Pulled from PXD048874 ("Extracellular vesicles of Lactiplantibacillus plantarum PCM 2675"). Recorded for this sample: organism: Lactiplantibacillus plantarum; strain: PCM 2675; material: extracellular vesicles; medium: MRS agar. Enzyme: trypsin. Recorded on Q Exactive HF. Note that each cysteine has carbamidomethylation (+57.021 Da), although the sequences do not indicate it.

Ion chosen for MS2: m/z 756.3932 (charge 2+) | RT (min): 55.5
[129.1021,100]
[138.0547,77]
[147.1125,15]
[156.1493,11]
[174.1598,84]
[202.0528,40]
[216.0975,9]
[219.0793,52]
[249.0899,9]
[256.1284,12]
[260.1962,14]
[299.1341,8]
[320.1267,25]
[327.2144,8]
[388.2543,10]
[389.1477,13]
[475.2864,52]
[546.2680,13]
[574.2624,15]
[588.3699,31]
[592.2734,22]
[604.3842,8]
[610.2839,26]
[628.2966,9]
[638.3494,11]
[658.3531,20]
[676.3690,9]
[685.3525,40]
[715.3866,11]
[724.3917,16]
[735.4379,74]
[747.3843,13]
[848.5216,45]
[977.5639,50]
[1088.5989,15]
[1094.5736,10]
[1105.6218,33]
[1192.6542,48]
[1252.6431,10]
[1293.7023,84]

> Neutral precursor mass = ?
Applying (m/z − 1.00728) × 2 yields 1510.772 Da.

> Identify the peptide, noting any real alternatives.
AM(ox)TSQEIFLSQIK (99%)

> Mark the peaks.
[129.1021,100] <y1-H2O>
[138.0547,77] <unknown>
[147.1125,15] <y1>
[156.1493,11] <unknown>
[174.1598,84] <unknown>
[202.0528,40] <unknown>
[216.0975,9] <int. SQ>
[219.0793,52] <b2>
[249.0899,9] <int. M(ox)T>
[256.1284,12] <b3-CH4SO>
[260.1962,14] <y2>
[299.1341,8] <unknown>
[320.1267,25] <b3>
[327.2144,8] <unknown>
[388.2543,10] <y3>
[389.1477,13] <b4-H2O>
[475.2864,52] <y4>
[546.2680,13] <unknown>
[574.2624,15] <unknown>
[588.3699,31] <y5>
[592.2734,22] <unknown>
[604.3842,8] <unknown>
[610.2839,26] <unknown>
[628.2966,9] <unknown>
[638.3494,11] <y11-H2O++>
[658.3531,20] <unknown>
[676.3690,9] <unknown>
[685.3525,40] <unknown>
[715.3866,11] <unknown>
[724.3917,16] <precursor-CH4SO++>
[735.4379,74] <y6>
[747.3843,13] <precursor-H2O++>
[848.5216,45] <y7>
[977.5639,50] <y8>
[1088.5989,15] <y9-NH3>
[1094.5736,10] <unknown>
[1105.6218,33] <y9>
[1192.6542,48] <y10>
[1252.6431,10] <unknown>
[1293.7023,84] <y11>

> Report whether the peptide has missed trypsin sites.
None were missed.